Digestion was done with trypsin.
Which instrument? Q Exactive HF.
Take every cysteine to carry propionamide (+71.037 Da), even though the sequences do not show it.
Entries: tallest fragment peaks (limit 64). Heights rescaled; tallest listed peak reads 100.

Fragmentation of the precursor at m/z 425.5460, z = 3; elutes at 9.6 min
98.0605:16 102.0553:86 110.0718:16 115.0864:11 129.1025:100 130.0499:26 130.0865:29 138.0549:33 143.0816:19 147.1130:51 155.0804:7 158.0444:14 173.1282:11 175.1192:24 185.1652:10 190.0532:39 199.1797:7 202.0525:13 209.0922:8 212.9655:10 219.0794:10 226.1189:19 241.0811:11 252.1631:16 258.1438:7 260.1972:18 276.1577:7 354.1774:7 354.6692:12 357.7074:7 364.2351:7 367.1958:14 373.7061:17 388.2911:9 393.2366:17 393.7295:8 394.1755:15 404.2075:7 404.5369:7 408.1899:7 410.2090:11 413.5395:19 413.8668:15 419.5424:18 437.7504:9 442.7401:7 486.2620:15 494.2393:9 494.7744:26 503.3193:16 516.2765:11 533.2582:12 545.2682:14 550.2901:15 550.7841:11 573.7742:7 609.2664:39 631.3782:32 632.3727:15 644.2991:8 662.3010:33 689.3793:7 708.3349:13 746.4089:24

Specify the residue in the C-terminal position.
Lysine, i.e. K.

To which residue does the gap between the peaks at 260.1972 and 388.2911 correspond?
Here the gap is 128.0939, a match for lysine (K) with its residue mass of 128.0950.

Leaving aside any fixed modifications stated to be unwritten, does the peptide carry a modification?
Yes, namely formylation on the N-terminus.

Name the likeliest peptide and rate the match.
(fo)-EENKGGEDKLK [0.85]

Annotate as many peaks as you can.
mz,ion
102.0553,imm. E
129.1025,y1-H2O+
130.0499,a1+
130.0865,y1-NH3+
147.1130,y1+
158.0444,b1+
252.1631,y4++
260.1972,y2+
373.7061,y7++
388.2911,y3+
419.5424,parent-H2O+++
437.7504,y8++
486.2620,y9-NH3++
494.7744,y9++
503.3193,y4+
550.2901,y10-H2O++
550.7841,y10-NH3++
689.3793,y6+
746.4089,y7+